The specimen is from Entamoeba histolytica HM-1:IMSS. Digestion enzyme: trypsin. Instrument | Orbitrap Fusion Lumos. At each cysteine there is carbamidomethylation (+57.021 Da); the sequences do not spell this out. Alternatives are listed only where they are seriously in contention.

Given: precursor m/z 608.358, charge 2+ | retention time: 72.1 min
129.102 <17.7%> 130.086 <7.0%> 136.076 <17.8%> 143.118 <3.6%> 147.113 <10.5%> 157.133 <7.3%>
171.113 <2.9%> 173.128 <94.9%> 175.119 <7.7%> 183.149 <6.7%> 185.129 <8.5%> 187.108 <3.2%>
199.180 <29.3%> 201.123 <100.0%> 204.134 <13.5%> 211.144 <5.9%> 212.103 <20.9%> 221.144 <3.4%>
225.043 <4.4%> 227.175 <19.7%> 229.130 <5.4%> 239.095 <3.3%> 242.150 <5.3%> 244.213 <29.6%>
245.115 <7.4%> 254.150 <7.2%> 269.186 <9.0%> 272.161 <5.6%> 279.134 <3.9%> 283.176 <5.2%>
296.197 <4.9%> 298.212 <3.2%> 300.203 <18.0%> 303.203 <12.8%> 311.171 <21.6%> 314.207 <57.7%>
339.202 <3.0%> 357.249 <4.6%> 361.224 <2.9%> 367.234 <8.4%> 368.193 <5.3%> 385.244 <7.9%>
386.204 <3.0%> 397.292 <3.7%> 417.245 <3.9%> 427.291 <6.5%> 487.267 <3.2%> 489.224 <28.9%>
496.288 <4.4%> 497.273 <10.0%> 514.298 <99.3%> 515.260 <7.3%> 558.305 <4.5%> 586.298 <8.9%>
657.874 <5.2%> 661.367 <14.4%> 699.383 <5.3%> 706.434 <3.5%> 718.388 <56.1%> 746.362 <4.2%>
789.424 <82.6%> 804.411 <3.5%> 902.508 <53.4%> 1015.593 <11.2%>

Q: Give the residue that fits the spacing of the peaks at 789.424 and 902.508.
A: Observed 113.084, residue mass 113.084, matched to leucine or isoleucine (L/I).

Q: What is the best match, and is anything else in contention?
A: SLILAGFPNVGK (confidence 99%)

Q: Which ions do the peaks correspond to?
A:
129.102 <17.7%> [y1-H2O] 130.086 <7.0%> [y1-NH3] 136.076 <17.8%> [unknown] 143.118 <3.6%> [unknown] 147.113 <10.5%> [y1] 157.133 <7.3%> [int LA-CO]
171.113 <2.9%> [unknown] 173.128 <94.9%> [a2] 175.119 <7.7%> [unknown] 183.149 <6.7%> [unknown] 185.129 <8.5%> [int LA] 187.108 <3.2%> [y2-NH3]
199.180 <29.3%> [int LI-CO] 201.123 <100.0%> [b2] 204.134 <13.5%> [y2] 211.144 <5.9%> [unknown] 212.103 <20.9%> [int PN] 221.144 <3.4%> [unknown]
225.043 <4.4%> [unknown] 227.175 <19.7%> [int LI] 229.130 <5.4%> [unknown] 239.095 <3.3%> [unknown] 242.150 <5.3%> [int LAG] 244.213 <29.6%> [unknown]
245.115 <7.4%> [unknown] 254.150 <7.2%> [unknown] 269.186 <9.0%> [unknown] 272.161 <5.6%> [unknown] 279.134 <3.9%> [unknown] 283.176 <5.2%> [unknown]
296.197 <4.9%> [b3-H2O] 298.212 <3.2%> [int ILA] 300.203 <18.0%> [unknown] 303.203 <12.8%> [y3] 311.171 <21.6%> [int PNV] 314.207 <57.7%> [b3]
339.202 <3.0%> [unknown] 357.249 <4.6%> [unknown] 361.224 <2.9%> [unknown] 367.234 <8.4%> [unknown] 368.193 <5.3%> [int PNVG] 385.244 <7.9%> [unknown]
386.204 <3.0%> [unknown] 397.292 <3.7%> [unknown] 417.245 <3.9%> [y4] 427.291 <6.5%> [b4] 487.267 <3.2%> [unknown] 489.224 <28.9%> [unknown]
496.288 <4.4%> [unknown] 497.273 <10.0%> [y5-NH3] 514.298 <99.3%> [y5] 515.260 <7.3%> [unknown] 558.305 <4.5%> [unknown] 586.298 <8.9%> [unknown]
657.874 <5.2%> [unknown] 661.367 <14.4%> [y6] 699.383 <5.3%> [unknown] 706.434 <3.5%> [unknown] 718.388 <56.1%> [y7] 746.362 <4.2%> [unknown]
789.424 <82.6%> [y8] 804.411 <3.5%> [unknown] 902.508 <53.4%> [y9] 1015.593 <11.2%> [y10]

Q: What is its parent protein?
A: Nucleolar GTP-binding protein 1 (EHI_174940, C4LZL9), residues 170 to 181.

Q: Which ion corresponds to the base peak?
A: Peak at m/z 201.123, assigned b2: the first 2 residues (SL), charge 1+.

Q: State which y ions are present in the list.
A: y1, y2, y3, y4, y5, y6, y7, y8, y9 and y10.

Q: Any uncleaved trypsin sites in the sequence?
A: Zero.